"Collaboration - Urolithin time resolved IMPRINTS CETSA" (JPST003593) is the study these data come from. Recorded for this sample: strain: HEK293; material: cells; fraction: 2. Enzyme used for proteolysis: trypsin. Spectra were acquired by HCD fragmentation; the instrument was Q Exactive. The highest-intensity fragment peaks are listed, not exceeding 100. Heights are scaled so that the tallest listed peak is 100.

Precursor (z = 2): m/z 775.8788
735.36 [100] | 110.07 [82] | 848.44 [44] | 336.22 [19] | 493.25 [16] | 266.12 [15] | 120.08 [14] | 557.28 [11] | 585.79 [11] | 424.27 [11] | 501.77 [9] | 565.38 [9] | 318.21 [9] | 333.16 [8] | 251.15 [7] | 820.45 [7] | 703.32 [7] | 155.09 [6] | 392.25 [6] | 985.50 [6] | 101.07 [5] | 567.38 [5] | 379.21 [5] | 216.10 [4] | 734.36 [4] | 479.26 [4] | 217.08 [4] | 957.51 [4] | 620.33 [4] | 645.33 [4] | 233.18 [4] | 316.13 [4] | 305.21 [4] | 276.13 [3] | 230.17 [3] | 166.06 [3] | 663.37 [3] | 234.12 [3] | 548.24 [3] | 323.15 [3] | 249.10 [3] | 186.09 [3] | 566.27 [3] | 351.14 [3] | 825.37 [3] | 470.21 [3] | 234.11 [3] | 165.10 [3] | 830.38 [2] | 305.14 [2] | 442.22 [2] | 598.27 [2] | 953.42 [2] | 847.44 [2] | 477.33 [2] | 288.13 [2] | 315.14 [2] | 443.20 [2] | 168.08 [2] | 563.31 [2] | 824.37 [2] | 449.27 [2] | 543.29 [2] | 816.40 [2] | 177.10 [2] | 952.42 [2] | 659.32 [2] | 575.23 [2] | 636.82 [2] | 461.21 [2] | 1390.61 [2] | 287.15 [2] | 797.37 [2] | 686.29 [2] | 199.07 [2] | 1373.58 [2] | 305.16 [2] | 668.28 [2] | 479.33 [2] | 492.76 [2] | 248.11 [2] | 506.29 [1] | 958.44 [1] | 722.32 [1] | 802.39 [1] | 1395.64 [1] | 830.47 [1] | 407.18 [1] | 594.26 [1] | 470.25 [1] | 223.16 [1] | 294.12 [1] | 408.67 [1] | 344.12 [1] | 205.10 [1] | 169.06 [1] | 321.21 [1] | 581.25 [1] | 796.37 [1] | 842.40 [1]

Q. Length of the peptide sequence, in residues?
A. Number of residues: 13.

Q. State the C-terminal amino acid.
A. Serine [S].

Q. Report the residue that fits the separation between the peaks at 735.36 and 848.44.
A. That is a gap of 113.08, so it matches leucine or isoleucine (L/I) (residue mass 113.08).

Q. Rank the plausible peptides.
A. [TMTpro]-SGGGGDIHQGFQS
Reliability: 0.99
Next best: nothing close

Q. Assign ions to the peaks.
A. 234.11 is y2 | 703.32 is y6 | 816.40 is y7 | 392.25 is b1 | 449.27 is b2 | 506.29 is b3 | 563.31 is b4 | 620.33 is b5 | 735.36 is b6 | 848.44 is b7 | 985.50 is b8 | 493.25 is b8++ | 557.28 is b9++ | 585.79 is b10++ | 659.32 is b11++ | 216.10 is y2-H2O | 217.08 is y2-NH3 | 548.24 is y5-H2O | 686.29 is y6-NH3 | 820.45 is a7 | 957.51 is a8 | 177.10 is int(GF-CO) | 186.09 is int(QG) | 205.10 is int(GF) | 223.16 is int(IH-CO) | 251.15 is int(IH) | 266.12 is int(HQ) | 276.13 is int(FQ) | 323.15 is int(HQG) | 333.16 is int(QGF) | 379.21 is int(IHQ) | 461.21 is int(QGFQ) | 470.21 is int(HQGF) | 101.07 is Q immonium | 110.07 is H immonium | 120.08 is F immonium | 305.21 is whole tag